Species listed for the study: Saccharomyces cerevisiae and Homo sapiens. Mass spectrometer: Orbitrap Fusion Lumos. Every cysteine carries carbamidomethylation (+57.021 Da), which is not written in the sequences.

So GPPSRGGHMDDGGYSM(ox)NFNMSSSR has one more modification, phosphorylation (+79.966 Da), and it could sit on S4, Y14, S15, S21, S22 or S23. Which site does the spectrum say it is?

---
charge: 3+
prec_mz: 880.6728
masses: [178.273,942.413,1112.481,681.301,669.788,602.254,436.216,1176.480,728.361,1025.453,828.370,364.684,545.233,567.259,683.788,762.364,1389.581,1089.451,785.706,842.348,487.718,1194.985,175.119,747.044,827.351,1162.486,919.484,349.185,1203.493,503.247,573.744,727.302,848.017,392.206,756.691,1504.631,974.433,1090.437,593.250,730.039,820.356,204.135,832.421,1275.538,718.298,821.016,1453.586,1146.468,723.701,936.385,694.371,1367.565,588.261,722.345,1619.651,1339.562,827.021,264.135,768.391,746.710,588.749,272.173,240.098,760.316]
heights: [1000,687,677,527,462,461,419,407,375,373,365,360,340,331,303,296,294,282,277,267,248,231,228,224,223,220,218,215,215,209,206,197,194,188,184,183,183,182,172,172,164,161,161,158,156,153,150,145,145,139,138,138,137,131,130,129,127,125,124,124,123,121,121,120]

Answer: S4 (GPPS(ph)RGGHMDDGGYSM(ox)NFNMSSSR). Evidence: y13 2+ at 727.302, y11 at 1339.562 and y13 at 1453.586. Fits S4. Does not fit Y14. Supporting ion data: y10 2+ at 588.749, y10 at 1176.480 and y11 at 1339.562. Fit: S4, not S15. It is S4, and not S21, that fits y4 at 436.216, y6 at 681.301 and y8 at 942.413.

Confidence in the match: 99%
Fragment annotation: 175.119 = y1, 349.185 = y3, 364.684 = b8-H3PO4 2+, 436.216 = y4, 487.718 = b10-H3PO4 2+, 545.233 = y9 2+, 567.259 = y5, 573.744 = b12-H3PO4 2+, 588.749 = y10 2+, 602.254 = b13-H3PO4 2+, 681.301 = y6, 683.788 = b14-H3PO4 2+, 718.298 = y13-H2O 2+, 727.302 = y13 2+, 728.361 = b8-H3PO4, 828.370 = y7, 848.017 = precursor-H3PO4 3+, 942.413 = y8, 974.433 = b10-H3PO4, 1025.453 = y9-CH4SO, 1089.451 = y9, 1090.437 = y9 M+1, 1112.481 = y10-CH4SO, 1146.468 = b12-H3PO4, 1176.480 = y10, 1203.493 = b13-H3PO4, 1275.538 = y11-CH4SO, 1339.562 = y11, 1389.581 = y13-CH4SO, 1453.586 = y13, 1504.631 = y14-CH4SO, 1619.651 = y15-CH4SO